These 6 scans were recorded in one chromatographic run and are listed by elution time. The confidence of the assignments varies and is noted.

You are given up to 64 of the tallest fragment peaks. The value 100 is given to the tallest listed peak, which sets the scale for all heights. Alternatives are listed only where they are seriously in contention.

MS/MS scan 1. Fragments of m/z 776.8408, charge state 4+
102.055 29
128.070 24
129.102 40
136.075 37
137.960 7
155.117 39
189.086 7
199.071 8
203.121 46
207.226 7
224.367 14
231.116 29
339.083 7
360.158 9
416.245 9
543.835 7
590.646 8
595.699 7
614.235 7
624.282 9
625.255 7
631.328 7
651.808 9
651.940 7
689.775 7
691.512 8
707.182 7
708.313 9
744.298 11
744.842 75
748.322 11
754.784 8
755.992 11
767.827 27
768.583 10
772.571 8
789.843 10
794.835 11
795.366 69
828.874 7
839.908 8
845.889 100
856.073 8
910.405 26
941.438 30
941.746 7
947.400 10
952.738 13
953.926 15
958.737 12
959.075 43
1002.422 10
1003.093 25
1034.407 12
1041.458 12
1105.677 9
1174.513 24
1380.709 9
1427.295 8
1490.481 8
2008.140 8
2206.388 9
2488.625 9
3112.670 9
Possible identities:
1. VMEEKDEYSSSETTGEKPEQNDDDTIK (90%)
Mods: none
Intensity explained: 49%
Organism: Homo sapiens
Neutral mass: 3103.334 Da
Stretches of unproven order: E4-S10, G15-E16, P18-K27
Ion assignments:
102.055 29 Imm-E
128.070 24 unassigned
129.102 40 y1-H2O+
136.075 37 Imm-Y
137.960 7 unassigned
155.117 39 unassigned
189.086 7 unassigned
199.071 8 unassigned
203.121 46 a2+
207.226 7 unassigned
224.367 14 unassigned
231.116 29 b2+
339.083 7 unassigned
360.158 9 b3+
416.245 9 unassigned
543.835 7 unassigned
590.646 8 unassigned
595.699 7 unassigned
614.235 7 unassigned
624.282 9 unassigned
625.255 7 unassigned
631.328 7 unassigned
651.808 9 y11++
651.940 7 unassigned
689.775 7 unassigned
691.512 8 unassigned
707.182 7 unassigned
708.313 9 unassigned
744.298 11 unassigned
744.842 75 y13++
748.322 11 unassigned
754.784 8 unassigned
755.992 11 unassigned
767.827 27 unassigned
768.583 10 unassigned
772.571 8 precursor-NH3++++
789.843 10 unassigned
794.835 11 unassigned
795.366 69 y14++
828.874 7 unassigned
839.908 8 unassigned
845.889 100 y15++
856.073 8 unassigned
910.405 26 y16++
941.438 30 unassigned
941.746 7 unassigned
947.400 10 unassigned
952.738 13 unassigned
953.926 15 y17++
958.737 12 y25+++
959.075 43 unassigned
1002.422 10 y26+++
1003.093 25 unassigned
1034.407 12 unassigned
1041.458 12 unassigned
1105.677 9 unassigned
1174.513 24 y10+
1380.709 9 unassigned
1427.295 8 unassigned
1490.481 8 unassigned
2008.140 8 unassigned
2206.388 9 unassigned
2488.625 9 unassigned
3112.670 9 unassigned

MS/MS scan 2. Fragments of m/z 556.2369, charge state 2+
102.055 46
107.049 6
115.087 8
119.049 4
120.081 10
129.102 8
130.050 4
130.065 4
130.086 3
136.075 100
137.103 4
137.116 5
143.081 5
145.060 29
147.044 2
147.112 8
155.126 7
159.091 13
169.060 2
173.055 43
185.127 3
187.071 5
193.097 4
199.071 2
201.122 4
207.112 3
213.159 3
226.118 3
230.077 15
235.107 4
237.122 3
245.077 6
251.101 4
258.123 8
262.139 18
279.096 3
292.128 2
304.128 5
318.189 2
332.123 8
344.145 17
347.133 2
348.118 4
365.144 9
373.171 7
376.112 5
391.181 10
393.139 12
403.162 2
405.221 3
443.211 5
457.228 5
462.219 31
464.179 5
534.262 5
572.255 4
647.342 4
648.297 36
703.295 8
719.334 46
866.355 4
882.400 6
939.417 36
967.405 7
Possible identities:
1. [Carbamyl]-EGYAWAEDK (99%)
Mods: carbamylation on the N-terminus
Intensity explained: 73%
Organism: Homo sapiens
Neutral mass: 1110.459 Da
Stretches of unproven order: none
Ion assignments:
102.055 46 Imm-E
107.049 6 unassigned
115.087 8 unassigned
119.049 4 unassigned
120.081 10 unassigned
129.102 8 y1-H2O+
130.050 4 unassigned
130.065 4 unassigned
130.086 3 y1-NH3+
136.075 100 Imm-Y
137.103 4 unassigned
137.116 5 unassigned
143.081 5 unassigned
145.060 29 a1+
147.044 2 unassigned
147.112 8 y1+
155.126 7 unassigned
159.091 13 Imm-W
169.060 2 unassigned
173.055 43 b1+
185.127 3 unassigned
187.071 5 unassigned
193.097 4 unassigned
199.071 2 unassigned
201.122 4 unassigned
207.112 3 int YA-CO
213.159 3 unassigned
226.118 3 unassigned
230.077 15 b2+
235.107 4 int YA
237.122 3 unassigned
245.077 6 int ED
251.101 4 unassigned
258.123 8 int AW
262.139 18 y2+
279.096 3 unassigned
292.128 2 int GYA
304.128 5 unassigned
318.189 2 unassigned
332.123 8 unassigned
344.145 17 unassigned
347.133 2 unassigned
348.118 4 unassigned
365.144 9 a3+
373.171 7 y3-H2O+
376.112 5 unassigned
391.181 10 y3+
393.139 12 b3+
403.162 2 unassigned
405.221 3 unassigned
443.211 5 unassigned
457.228 5 unassigned
462.219 31 y4+
464.179 5 b4+
534.262 5 unassigned
572.255 4 unassigned
647.342 4 unassigned
648.297 36 y5+
703.295 8 unassigned
719.334 46 y6+
866.355 4 unassigned
882.400 6 y7+
939.417 36 y8+
967.405 7 unassigned

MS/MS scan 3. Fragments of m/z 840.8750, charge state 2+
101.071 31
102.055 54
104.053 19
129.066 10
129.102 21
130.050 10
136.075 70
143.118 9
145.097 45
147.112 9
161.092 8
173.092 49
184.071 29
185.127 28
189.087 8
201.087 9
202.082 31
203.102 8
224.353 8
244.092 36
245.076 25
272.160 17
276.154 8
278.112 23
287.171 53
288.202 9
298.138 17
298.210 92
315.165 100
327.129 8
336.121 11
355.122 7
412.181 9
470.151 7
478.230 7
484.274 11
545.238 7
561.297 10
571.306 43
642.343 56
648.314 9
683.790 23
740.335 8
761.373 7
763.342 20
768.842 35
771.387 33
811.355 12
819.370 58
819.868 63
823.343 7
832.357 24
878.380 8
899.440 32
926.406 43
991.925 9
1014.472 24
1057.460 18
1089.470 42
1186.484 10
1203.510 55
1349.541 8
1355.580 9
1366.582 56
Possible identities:
1. [Carbamyl]-TGLYNYYDDEKEK (99%)
Mods: carbamylation on the N-terminus
Intensity explained: 44%
Organism: Homo sapiens
Neutral mass: 1679.735 Da
Stretches of unproven order: D9-K11
Ion assignments:
101.071 31 unassigned
102.055 54 Imm-E
104.053 19 unassigned
129.066 10 unassigned
129.102 21 y1-H2O+
130.050 10 unassigned
136.075 70 Imm-Y
143.118 9 unassigned
145.097 45 unassigned
147.112 9 y1+
161.092 8 unassigned
173.092 49 unassigned
184.071 29 b2-H2O+
185.127 28 unassigned
189.087 8 unassigned
201.087 9 unassigned
202.082 31 b2+
203.102 8 unassigned
224.353 8 unassigned
244.092 36 unassigned
245.076 25 unassigned
272.160 17 unassigned
276.154 8 y2+
278.112 23 unassigned
287.171 53 a3+
288.202 9 unassigned
298.138 17 unassigned
298.210 92 unassigned
315.165 100 b3+
327.129 8 unassigned
336.121 11 unassigned
355.122 7 unassigned
412.181 9 unassigned
470.151 7 unassigned
478.230 7 b4+
484.274 11 unassigned
545.238 7 y8++
561.297 10 unassigned
571.306 43 unassigned
642.343 56 unassigned
648.314 9 y5+
683.790 23 y10++
740.335 8 y11++
761.373 7 unassigned
763.342 20 y6+
768.842 35 y12++
771.387 33 unassigned
811.355 12 unassigned
819.370 58 unassigned
819.868 63 unassigned
823.343 7 unassigned
832.357 24 precursor-NH3++
878.380 8 unassigned
899.440 32 unassigned
926.406 43 y7+
991.925 9 unassigned
1014.472 24 unassigned
1057.460 18 unassigned
1089.470 42 y8+
1186.484 10 y9-NH3+
1203.510 55 y9+
1349.541 8 y10-NH3+
1355.580 9 unassigned
1366.582 56 y10+

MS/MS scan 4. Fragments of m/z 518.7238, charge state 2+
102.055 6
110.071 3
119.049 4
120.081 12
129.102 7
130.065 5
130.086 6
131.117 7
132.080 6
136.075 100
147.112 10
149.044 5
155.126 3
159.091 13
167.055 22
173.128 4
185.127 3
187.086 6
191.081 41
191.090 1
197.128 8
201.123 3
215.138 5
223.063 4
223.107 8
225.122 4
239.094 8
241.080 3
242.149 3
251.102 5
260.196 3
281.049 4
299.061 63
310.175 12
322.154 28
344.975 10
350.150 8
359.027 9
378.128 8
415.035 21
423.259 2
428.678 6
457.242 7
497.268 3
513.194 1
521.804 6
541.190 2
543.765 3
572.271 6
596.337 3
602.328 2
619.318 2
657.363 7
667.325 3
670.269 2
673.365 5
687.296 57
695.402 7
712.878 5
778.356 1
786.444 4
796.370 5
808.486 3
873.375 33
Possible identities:
1. YWN[Deamidated]DFYK (99%)
Mods: deamidation on N3
Intensity explained: 48%
Neutral mass: 1035.433 Da
Stretches of unproven order: none
Ion assignments:
102.055 6 unassigned
110.071 3 unassigned
119.049 4 unassigned
120.081 12 Imm-F
129.102 7 y1-H2O+
130.065 5 unassigned
130.086 6 y1-NH3+
131.117 7 unassigned
132.080 6 unassigned
136.075 100 Imm-Y
147.112 10 y1+
149.044 5 unassigned
155.126 3 unassigned
159.091 13 Imm-W
167.055 22 unassigned
173.128 4 unassigned
185.127 3 unassigned
187.086 6 unassigned
191.081 41 unassigned
191.090 1 unassigned
197.128 8 unassigned
201.123 3 unassigned
215.138 5 unassigned
223.063 4 unassigned
223.107 8 unassigned
225.122 4 unassigned
239.094 8 unassigned
241.080 3 unassigned
242.149 3 unassigned
251.102 5 unassigned
260.196 3 unassigned
281.049 4 unassigned
299.061 63 unassigned
310.175 12 y2+
322.154 28 a2+
344.975 10 unassigned
350.150 8 b2+
359.027 9 unassigned
378.128 8 int N[Deamidated]DF
415.035 21 unassigned
423.259 2 unassigned
428.678 6 y6-NH3++
457.242 7 y3+
497.268 3 unassigned
513.194 1 unassigned
521.804 6 unassigned
541.190 2 int N[Deamidated]DFY
543.765 3 unassigned
572.271 6 y4+
596.337 3 unassigned
602.328 2 unassigned
619.318 2 unassigned
657.363 7 unassigned
667.325 3 unassigned
670.269 2 y5-NH3+
673.365 5 unassigned
687.296 57 y5+
695.402 7 unassigned
712.878 5 unassigned
778.356 1 unassigned
786.444 4 unassigned
796.370 5 unassigned
808.486 3 unassigned
873.375 33 y6+

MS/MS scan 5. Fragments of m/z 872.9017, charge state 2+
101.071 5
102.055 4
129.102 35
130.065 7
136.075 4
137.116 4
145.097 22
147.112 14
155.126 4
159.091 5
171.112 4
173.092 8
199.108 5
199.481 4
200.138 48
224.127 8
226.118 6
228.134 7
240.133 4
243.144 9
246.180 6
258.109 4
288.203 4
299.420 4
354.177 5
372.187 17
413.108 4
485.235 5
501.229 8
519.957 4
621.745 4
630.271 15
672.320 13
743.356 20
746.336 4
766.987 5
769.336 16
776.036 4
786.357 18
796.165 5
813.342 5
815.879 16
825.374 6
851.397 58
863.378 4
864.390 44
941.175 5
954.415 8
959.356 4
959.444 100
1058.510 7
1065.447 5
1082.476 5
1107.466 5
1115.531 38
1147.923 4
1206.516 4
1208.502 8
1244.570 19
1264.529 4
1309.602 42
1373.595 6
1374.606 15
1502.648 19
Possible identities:
1. [Carbamyl]-AKEEEGVPDEEGWVK (99%)
Mods: carbamylation on the N-terminus
Intensity explained: 50%
Neutral mass: 1743.789 Da
Stretches of unproven order: P8-W13
Ion assignments:
101.071 5 unassigned
102.055 4 Imm-E
129.102 35 y1-H2O+
130.065 7 unassigned
136.075 4 unassigned
137.116 4 unassigned
145.097 22 unassigned
147.112 14 y1+
155.126 4 unassigned
159.091 5 Imm-W
171.112 4 unassigned
173.092 8 unassigned
199.108 5 unassigned
199.481 4 unassigned
200.138 48 unassigned
224.127 8 unassigned
226.118 6 b2-NH3+
228.134 7 unassigned
240.133 4 unassigned
243.144 9 b2+
246.180 6 y2+
258.109 4 unassigned
288.203 4 unassigned
299.420 4 unassigned
354.177 5 b3-H2O+
372.187 17 b3+
413.108 4 unassigned
485.235 5 unassigned
501.229 8 b4+
519.957 4 unassigned
621.745 4 unassigned
630.271 15 b5+
672.320 13 unassigned
743.356 20 unassigned
746.336 4 unassigned
766.987 5 unassigned
769.336 16 b7-NH3+
776.036 4 unassigned
786.357 18 b7+
796.165 5 unassigned
813.342 5 unassigned
815.879 16 y14++
825.374 6 unassigned
851.397 58 unassigned
863.378 4 unassigned
864.390 44 precursor-NH3++
941.175 5 unassigned
954.415 8 unassigned
959.356 4 unassigned
959.444 100 y8+
1058.510 7 y9+
1065.447 5 unassigned
1082.476 5 unassigned
1107.466 5 unassigned
1115.531 38 y10+
1147.923 4 unassigned
1206.516 4 unassigned
1208.502 8 unassigned
1244.570 19 y11+
1264.529 4 unassigned
1309.602 42 unassigned
1373.595 6 unassigned
1374.606 15 unassigned
1502.648 19 y13+

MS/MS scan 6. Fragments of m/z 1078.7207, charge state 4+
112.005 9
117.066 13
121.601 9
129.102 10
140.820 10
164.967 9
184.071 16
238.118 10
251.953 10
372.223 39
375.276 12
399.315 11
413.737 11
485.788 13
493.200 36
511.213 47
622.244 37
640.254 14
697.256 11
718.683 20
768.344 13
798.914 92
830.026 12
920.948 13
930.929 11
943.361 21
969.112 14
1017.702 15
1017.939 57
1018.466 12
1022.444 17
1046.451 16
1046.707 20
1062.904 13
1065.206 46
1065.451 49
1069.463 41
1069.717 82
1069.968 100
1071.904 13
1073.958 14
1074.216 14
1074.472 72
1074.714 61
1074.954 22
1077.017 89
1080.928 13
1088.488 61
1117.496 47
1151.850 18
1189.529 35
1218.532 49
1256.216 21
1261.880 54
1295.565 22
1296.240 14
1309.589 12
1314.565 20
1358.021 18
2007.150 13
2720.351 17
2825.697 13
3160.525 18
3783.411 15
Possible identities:
1. EPGSGTESDTSPDFHNQENEPSQEDPEDLDGSVQGVKPQK picked at isotope +1 (45%)
2. EPGSGTESDTSPDFHN[Deamidated]QENEPSQEDPEDLDGSVQGVKPQK (5%)
Neutral mass: 4310.854 Da (M+1 peak)
Ion assignments under the best match:
112.005 9 unassigned
117.066 13 unassigned
121.601 9 unassigned
129.102 10 y1-H2O+
140.820 10 unassigned
164.967 9 unassigned
184.071 16 unassigned
238.118 10 unassigned
251.953 10 unassigned
372.223 39 y3+
375.276 12 unassigned
399.315 11 unassigned
413.737 11 unassigned
485.788 13 y9++
493.200 36 unassigned
511.213 47 b6-H2O+
622.244 37 unassigned
640.254 14 b7-H2O+
697.256 11 unassigned
718.683 20 unassigned
768.344 13 unassigned
798.914 92 y15++
830.026 12 unassigned
920.948 13 y17++
930.929 11 unassigned
943.361 21 b10-H2O+
969.112 14 unassigned
1017.702 15 unassigned
1017.939 57 unassigned
1018.466 12 unassigned
1022.444 17 unassigned
1046.451 16 unassigned
1046.707 20 unassigned
1062.904 13 unassigned
1065.206 46 unassigned
1065.451 49 unassigned
1069.463 41 unassigned
1069.717 82 unassigned
1069.968 100 unassigned
1071.904 13 unassigned
1073.958 14 precursor-H2O++++
1074.216 14 precursor-NH3++++
1074.472 72 precursor-NH3++++ iso1
1074.714 61 precursor-NH3++++ iso2
1074.954 22 unassigned
1077.017 89 y20++
1080.928 13 unassigned
1088.488 61 y29+++
1117.496 47 y30+++
1151.850 18 unassigned
1189.529 35 y32+++
1218.532 49 y33+++
1256.216 21 unassigned
1261.880 54 unassigned
1295.565 22 unassigned
1296.240 14 unassigned
1309.589 12 unassigned
1314.565 20 unassigned
1358.021 18 b25++
2007.150 13 unassigned
2720.351 17 unassigned
2825.697 13 unassigned
3160.525 18 unassigned
3783.411 15 unassigned

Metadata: The sample was sourced from Homo sapiens. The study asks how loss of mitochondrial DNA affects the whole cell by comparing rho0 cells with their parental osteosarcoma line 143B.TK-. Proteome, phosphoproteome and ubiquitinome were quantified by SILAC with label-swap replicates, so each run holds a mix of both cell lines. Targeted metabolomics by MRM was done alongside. Sample conditions: material: cells; strain: 143B.TK- and its rho0 derivative (mixed); method: SILAC labelling, Q Exactive; silac mix: rho0 cells versus parental 143B.TK- cells; fraction: pH 3. For digestion, trypsin was used. Fragmentation used: HCD.